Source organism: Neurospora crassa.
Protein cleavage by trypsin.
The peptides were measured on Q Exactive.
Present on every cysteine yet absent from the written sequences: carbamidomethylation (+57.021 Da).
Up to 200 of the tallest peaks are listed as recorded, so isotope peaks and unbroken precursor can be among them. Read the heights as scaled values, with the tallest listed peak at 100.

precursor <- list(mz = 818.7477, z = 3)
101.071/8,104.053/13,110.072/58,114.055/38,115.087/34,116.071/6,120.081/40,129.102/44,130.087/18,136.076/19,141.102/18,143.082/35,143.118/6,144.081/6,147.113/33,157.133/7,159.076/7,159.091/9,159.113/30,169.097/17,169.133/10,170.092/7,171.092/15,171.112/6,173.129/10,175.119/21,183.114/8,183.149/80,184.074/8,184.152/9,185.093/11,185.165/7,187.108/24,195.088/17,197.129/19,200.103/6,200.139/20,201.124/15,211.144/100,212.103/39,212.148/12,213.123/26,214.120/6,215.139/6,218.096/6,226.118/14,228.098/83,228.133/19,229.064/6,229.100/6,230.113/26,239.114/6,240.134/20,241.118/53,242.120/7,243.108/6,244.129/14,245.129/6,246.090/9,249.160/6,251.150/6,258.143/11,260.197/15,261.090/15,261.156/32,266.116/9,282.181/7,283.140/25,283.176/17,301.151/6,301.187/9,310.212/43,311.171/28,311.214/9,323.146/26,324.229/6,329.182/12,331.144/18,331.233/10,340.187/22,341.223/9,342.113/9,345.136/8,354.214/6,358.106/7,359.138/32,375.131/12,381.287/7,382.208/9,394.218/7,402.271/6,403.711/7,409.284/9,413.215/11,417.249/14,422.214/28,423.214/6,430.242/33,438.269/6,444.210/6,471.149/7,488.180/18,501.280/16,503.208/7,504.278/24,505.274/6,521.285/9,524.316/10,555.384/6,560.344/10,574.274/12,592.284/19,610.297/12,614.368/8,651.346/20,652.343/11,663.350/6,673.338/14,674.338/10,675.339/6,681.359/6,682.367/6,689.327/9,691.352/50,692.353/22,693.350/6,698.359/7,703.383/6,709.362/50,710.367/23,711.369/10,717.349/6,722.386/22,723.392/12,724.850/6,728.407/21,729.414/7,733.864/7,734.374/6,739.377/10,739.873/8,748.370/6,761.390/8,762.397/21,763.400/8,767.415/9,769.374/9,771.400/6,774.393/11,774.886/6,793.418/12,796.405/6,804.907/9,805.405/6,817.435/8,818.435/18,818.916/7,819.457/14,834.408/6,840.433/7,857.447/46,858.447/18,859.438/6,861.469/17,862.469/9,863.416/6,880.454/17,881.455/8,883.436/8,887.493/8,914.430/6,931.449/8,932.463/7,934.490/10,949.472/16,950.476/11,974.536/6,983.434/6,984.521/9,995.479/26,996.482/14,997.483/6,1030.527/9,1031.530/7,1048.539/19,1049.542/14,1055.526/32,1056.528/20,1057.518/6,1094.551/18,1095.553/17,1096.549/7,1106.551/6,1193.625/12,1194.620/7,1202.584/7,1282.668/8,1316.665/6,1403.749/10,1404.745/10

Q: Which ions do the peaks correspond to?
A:
147.11,y1 +K
260.20,y2 +I
331.23,y3 +A
402.27,y4 +A
560.34,y6 +SA
762.40,y8 +SD
861.47,y9 +V
1282.67,y13
934.49,y18(2+)
1048.54,y20(2+) +EV
114.06,b1 +[Acetyl]-A
228.10,b2 +N
359.14,b3 +M
488.18,b4 +E
129.10,y1-H2O
130.09,y1-NH3
329.18,y7-H2O(2+)
342.11,b3-NH3
471.15,b4-NH3
200.10,a2
331.14,a3
212.10,internal-SAA-H2O
214.12,internal-AAA
230.11,internal-SAA
301.15,internal-SAAA
375.13,internal-NME
422.21,internal-HLGN
104.05,imm M
110.07,imm H
120.08,imm F
229.10,b2 M+1
423.21,internal-HLGN M+1
763.40,y8 M+1
862.47,y9 M+1

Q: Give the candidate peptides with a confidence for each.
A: [Acetyl]-ANMEVSFTHLGNHLVSDSAAAIK
How sure: probable

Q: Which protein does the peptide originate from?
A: Regulator of nonsense transcripts 1 homolog (2E4.130, Q9HEH1), residues 2 to 24.

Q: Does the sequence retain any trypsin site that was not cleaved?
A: Count: 0.

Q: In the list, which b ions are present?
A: b1, b2, b3 and b4.

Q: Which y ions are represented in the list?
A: y1, y2, y3, y4, y6, y8, y9, y13, y18 and y20.